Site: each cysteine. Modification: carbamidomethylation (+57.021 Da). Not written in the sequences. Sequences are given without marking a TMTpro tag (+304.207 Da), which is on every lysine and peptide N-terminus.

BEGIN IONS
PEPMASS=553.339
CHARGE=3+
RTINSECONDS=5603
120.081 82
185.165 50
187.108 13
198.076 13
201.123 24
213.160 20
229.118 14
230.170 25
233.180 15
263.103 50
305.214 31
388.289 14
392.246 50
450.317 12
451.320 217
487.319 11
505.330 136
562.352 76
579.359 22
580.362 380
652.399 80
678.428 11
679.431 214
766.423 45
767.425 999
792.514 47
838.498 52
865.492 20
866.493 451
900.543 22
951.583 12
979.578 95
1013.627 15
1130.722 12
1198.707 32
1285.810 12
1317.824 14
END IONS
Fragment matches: y1 +K = 451.320, y2 +E = 580.362, y3 +V = 679.431, y4 +L = 792.514, b1 +S = 392.246, b2 +L = 505.330, b3 +F = 652.399, b4 +D = 767.425, b5 +V = 866.493, b6 +L = 979.578, y2-H2O = 562.352, b2-H2O = 487.319, a5 = 838.498, a6 = 951.583, int. VL-CO = 185.165, int. VE-CO = 201.123, int. VL = 213.160, int. VE = 229.118, int. FD = 263.103, immonium F = 120.081, intact tag = 305.214
Assignment: SLFDVLVEK
Estimated confidence: 0.99
PTMs: only the fixed ones; Elemental formula: C65[13C]14H130N12[15N]4O21; Theoretical neutral mass: 1656.9948 Da; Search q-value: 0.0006; Source protein: non-specific serine/threonine protein kinase (Srpk2, A0A8I6GM61); Position in protein: 799-807; Cleavage: one end was not made by the enzyme; Order not shown by the fragments: none

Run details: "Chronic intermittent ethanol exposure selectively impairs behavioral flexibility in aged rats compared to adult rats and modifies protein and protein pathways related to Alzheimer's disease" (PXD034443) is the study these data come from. The sample was taken from Rattus norvegicus. Conditions of this sample: material: hippocampus; time: aged (70 weeks old at start); tmt mix: ethanol gavage and water gavage rats; fraction: 13. The proteins underwent trypsin digestion. Mass spectrometer used: Q Exactive HF.